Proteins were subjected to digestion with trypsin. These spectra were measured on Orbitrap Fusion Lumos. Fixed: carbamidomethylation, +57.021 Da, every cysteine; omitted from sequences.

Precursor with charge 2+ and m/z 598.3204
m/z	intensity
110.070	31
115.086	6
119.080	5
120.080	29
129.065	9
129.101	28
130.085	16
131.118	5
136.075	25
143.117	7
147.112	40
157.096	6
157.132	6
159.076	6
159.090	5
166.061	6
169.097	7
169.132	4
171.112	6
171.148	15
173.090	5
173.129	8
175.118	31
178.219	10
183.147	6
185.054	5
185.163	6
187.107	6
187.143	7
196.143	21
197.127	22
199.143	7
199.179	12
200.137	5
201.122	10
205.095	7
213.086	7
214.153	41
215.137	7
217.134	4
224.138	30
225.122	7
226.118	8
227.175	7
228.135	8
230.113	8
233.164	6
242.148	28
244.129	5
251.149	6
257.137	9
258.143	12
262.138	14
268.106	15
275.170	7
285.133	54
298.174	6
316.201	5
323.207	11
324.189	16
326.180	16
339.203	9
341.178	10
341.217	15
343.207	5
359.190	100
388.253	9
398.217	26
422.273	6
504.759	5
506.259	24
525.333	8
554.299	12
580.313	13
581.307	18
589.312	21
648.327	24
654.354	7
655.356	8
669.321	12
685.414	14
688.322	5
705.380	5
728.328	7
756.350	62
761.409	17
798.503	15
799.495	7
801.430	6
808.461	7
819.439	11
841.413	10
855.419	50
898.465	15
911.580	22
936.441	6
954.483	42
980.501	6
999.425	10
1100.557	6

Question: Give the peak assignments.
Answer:
120.080: imm F
129.101: y1-18
130.085: y1-17
136.075: imm Y
147.112: y1
169.097: internal-VS-18
171.148: internal-VV-28
187.107: internal-VS
199.143: internal-VV
213.086: internal-PD
214.153: a2
224.138: b2-18
225.122: b2-17
242.148: b2
244.129: y2-18
262.138: y2
323.207: b3-18
324.189: b3-17
341.178: y3-18
341.217: b3
359.190: y3
422.273: b4-18
506.259: y4
589.312: precursor-18^2
669.321: y5
756.350: y6
819.439: b7-18
855.419: y7
954.483: y8

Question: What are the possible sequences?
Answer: QLVVSYFPDK
Posterior probability: 99%
Alternatives: none in contention

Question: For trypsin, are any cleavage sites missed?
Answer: None.